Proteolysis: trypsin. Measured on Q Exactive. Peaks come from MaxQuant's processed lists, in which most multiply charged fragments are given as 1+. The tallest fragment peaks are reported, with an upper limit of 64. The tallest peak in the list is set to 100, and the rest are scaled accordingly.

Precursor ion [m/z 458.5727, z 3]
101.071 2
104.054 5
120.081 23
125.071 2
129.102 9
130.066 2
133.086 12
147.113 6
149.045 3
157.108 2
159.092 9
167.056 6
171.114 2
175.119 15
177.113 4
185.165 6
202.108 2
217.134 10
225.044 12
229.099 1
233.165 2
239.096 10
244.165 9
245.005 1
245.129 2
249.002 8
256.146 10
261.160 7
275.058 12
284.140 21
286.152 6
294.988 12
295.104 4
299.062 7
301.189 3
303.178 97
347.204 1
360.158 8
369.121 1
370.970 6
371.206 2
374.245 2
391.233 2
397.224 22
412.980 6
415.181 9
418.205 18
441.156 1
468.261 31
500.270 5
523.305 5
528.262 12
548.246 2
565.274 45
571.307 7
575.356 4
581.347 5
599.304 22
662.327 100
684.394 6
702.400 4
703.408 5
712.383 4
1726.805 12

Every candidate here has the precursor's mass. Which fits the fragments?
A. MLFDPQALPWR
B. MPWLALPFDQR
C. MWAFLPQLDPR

Answer: B

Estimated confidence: very strong, 99%
Ion assignments: 175.119 is y1, 303.178 is y2, 418.205 is y3, 565.274 is y4, 662.327 is y5, 229.099 is b2, 415.181 is b3, 528.262 is b4, 599.304 is b5, 712.383 is b6, 157.108 is y1-H2O, 286.152 is y2-NH3, 548.246 is y4-NH3, 500.270 is a4, 571.307 is a5, 684.394 is a6, 217.134 is internal PF-CO, 245.129 is internal PF, 256.146 is internal PW-CO, 284.140 is internal PW, 360.158 is internal PFD, 371.206 is internal WLA, 397.224 is internal PWL, 468.261 is internal PWLA, 581.347 is internal PWLAL, 101.071 is immonium Q, 104.054 is immonium M, 120.081 is immonium F, 159.092 is immonium W